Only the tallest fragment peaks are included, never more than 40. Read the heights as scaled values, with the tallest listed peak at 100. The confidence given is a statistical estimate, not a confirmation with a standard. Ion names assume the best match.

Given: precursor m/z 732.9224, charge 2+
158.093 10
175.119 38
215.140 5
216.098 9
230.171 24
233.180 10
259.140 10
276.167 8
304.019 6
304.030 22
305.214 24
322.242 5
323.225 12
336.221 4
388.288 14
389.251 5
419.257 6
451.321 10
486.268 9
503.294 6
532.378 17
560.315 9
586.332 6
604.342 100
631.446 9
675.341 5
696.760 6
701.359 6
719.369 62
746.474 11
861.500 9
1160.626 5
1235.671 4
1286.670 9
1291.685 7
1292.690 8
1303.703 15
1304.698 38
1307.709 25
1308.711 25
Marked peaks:
y1 +R	175.12
y2 +T	276.17
y3 +I	389.25
y4 +N	503.29
y5 +T	604.34
y6 +D	719.37
b2 +(+304.21)-KV	532.38
b3 +V	631.45
b4 +D	746.47
b5 +D	861.50
y1-NH3	158.09
y2-NH3	259.14
y4-NH3	486.27
y5-H2O	586.33
y6-H2O	701.36
int(IT)	215.14
int(TN)	216.10
intact tag	305.21
Proposed peptides:
#1 (+304.21)-KVVDDTNITR (prob. 0.55)
#2 K(+304.21)VVDDTNITR (prob. 0.40)
Localization is not certain.
Protein match: Keratin, type I cytoskeletal 18 (Krt18, Q5BJY9)
Taxon: Rattus norvegicus

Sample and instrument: Taxon: Rattus norvegicus. Recorded for this sample: strain: Wistar (RjHan:WI), male; material: liver; fraction: 1. The proteins had been digested by trypsin. Fragmentation: HCD; instrument: Q Exactive HF.